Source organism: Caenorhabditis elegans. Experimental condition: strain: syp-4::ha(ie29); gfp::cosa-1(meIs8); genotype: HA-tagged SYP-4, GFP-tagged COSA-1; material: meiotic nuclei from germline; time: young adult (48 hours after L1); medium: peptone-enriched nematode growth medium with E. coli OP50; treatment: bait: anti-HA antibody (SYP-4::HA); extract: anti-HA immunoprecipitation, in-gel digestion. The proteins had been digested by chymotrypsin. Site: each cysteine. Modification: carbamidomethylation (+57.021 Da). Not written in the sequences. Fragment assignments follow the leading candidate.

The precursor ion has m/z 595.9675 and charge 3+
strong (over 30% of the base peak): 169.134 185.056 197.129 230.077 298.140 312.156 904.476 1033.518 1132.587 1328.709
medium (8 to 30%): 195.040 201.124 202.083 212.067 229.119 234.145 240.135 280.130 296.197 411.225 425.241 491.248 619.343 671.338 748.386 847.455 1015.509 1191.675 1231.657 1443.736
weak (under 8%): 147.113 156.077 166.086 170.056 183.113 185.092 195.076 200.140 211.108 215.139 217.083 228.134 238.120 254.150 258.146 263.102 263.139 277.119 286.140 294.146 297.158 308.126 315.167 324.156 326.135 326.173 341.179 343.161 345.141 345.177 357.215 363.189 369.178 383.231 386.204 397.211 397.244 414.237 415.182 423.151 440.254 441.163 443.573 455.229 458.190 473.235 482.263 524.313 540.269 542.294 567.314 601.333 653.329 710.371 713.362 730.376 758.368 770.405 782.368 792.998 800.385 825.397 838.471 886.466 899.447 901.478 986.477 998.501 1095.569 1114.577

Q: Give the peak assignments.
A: [(147.113, "y1"), (234.145, "y2"), (363.189, "y3"), (491.248, "y4"), (619.343, "y5"), (748.386, "y6"), (847.455, "y7"), (904.476, "y8"), (1033.518, "y9"), (1132.587, "y10"), (1231.657, "y11"), (1328.709, "y12"), (1443.736, "y13"), (230.077, "b2"), (343.161, "b3"), (458.190, "b4"), (345.177, "y3-H2O"), (473.235, "y4-H2O"), (601.333, "y5-H2O"), (730.376, "y6-H2O"), (886.466, "y8-H2O"), (1015.509, "y9-H2O"), (1114.577, "y10-H2O"), (713.362, "y13-H2O++"), (770.405, "y14-NH3++"), (212.067, "b2-H2O"), (326.135, "b3-NH3"), (441.163, "b4-NH3"), (202.083, "a2"), (315.167, "a3"), (169.134, "int(PV-CO)"), (197.129, "int(PV)"), (200.140, "int(NI-CO)"), (201.124, "int(ID-CO)"), (217.083, "int(ES)"), (228.134, "int(NI)"), (229.119, "int(ID)"), (240.135, "int(EK-H2O)"), (258.146, "int(EK)"), (286.140, "int(VEG)"), (296.197, "int(PVV)"), (312.156, "int(DPV)"), (326.173, "int(IDP)"), (345.141, "int(QES)"), (357.215, "int(VEK)"), (386.204, "int(EKQ)"), (411.225, "int(DPVV)"), (414.237, "int(GVEK)"), (415.182, "int(EGVE)"), (425.241, "int(IDPV)"), (482.263, "int(PVVEG)")]

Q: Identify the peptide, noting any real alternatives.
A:
* DNIDPVVEGVEKQESK (99%)